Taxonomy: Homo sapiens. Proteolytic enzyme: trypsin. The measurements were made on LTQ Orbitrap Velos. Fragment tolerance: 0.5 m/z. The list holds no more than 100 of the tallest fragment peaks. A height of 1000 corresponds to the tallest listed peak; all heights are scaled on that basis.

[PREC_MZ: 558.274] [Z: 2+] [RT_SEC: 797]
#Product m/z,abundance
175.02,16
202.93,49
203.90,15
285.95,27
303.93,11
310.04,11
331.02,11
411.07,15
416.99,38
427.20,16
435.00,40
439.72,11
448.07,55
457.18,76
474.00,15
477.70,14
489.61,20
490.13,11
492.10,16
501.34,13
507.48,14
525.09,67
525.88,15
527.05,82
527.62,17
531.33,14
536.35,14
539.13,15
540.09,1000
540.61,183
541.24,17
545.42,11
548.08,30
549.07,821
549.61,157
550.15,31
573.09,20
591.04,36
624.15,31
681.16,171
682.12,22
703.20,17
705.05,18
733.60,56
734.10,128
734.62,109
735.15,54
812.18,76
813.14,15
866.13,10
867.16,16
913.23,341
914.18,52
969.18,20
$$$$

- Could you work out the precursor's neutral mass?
  The neutral mass is 1114.533 Da, from (m/z − 1.00728) × 2.

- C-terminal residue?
  Lysine (K)

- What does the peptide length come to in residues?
  The peptide is 10 residues long.

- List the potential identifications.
  TTTMGVNTYK [99%]

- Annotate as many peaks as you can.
  y(4): 525.09
y(5): 624.15
y(6): 681.16
y(7): 812.18
y(8): 913.23
y(8)++: 457.18
b(2): 202.93
b(4): 435.00
b(6): 591.04
b(9): 969.18
y(8)-H2O++: 448.07
b(3)-H2O: 285.95
b(4)-H2O: 416.99
b(6)-H2O: 573.09
p-H2O++: 549.07
y(6) isotope: 682.12
y(7) isotope: 813.14
y(8) isotope: 914.18

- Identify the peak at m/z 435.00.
  Ion: b(4). m/z: 435.00. Corresponds to the first 4 residues (TTTM), charge 1+.